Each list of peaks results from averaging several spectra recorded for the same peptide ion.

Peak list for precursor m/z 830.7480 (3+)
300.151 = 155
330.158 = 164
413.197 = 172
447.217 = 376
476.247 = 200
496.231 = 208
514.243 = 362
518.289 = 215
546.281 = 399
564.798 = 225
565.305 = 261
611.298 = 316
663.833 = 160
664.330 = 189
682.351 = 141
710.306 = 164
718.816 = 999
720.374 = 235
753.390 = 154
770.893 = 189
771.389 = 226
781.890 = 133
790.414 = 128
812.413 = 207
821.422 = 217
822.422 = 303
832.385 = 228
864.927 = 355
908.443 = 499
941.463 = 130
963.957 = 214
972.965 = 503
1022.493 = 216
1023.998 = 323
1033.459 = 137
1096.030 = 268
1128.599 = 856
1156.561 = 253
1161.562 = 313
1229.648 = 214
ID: AVEFVESGMTLGLGTGSTAAHALDR, 0.99
Modifications: none
Molecular formula: C106H172N30O37S
Monoisotopic mass: 2489.2220 Da
Matched intensity: 46%
Bonds covered: 12 of 24
Residues the ladder does not order: A1-E3, G8-M9, G12-L13, G14-G16, S17-T18, A20-R25
Interpreted peaks: 300.151 is b_3, 447.217 is b_4, 518.289 is a_5, 546.281 is b_5, 663.833 is y_14++, 664.330 is y_14++ isotope, 682.351 is y_6, 720.374 is y_15++, 753.390 is y_7, 770.893 is y_16++, 771.389 is y_16++ isotope, 864.927 is y_18++, 908.443 is y_19++, 941.463 is y_9, 963.957 is y_20-H2O++, 972.965 is y_20++, 1022.493 is y_21++, 1033.459 is b_10-H2O, 1096.030 is y_22++, 1156.561 is y_12

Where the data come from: Sampled organism(s): Zea mays. Ions fragmented via CID.